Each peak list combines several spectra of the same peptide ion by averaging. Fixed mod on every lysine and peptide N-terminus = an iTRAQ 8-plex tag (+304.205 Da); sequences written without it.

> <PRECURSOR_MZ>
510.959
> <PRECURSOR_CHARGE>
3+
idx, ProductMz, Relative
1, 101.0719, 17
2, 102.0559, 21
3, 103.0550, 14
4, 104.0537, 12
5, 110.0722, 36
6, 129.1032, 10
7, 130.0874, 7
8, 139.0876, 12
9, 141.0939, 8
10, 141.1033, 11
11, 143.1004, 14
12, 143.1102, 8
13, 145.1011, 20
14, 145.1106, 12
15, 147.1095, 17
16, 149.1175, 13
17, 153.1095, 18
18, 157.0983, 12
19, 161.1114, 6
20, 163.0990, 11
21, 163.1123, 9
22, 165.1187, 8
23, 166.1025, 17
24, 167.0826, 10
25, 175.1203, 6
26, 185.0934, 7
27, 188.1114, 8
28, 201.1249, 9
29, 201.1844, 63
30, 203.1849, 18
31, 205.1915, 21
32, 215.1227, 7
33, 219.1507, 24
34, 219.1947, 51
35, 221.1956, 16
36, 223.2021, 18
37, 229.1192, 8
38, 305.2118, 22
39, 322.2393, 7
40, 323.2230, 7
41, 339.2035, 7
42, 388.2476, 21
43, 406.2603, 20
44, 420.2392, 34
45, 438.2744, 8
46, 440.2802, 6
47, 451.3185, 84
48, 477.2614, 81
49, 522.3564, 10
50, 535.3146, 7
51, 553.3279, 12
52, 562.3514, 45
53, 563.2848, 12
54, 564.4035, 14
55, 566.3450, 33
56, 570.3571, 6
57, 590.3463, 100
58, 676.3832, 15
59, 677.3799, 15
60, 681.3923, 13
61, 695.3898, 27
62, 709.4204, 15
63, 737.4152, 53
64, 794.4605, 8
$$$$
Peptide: DGIFVEDK
Est. probability: 99%
Runners-up: n/a
Monoisotopic mass: 1529.8551 Da; Backbone bonds with an ion: 7 of 7; Protein's organism: Escherichia coli
Peak assignments:
590.3463  b3
451.3185  y1
477.2614  b2
737.4152  b4
562.3514  a3
420.2392  b1
566.3450  y2
695.3898  y3
305.2118  whole tag
102.0559  immonium E
677.3799  y3-H2O
709.4204  a4
794.4605  y4

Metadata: Sample species: Escherichia coli. Peptides were fragmented with HCD.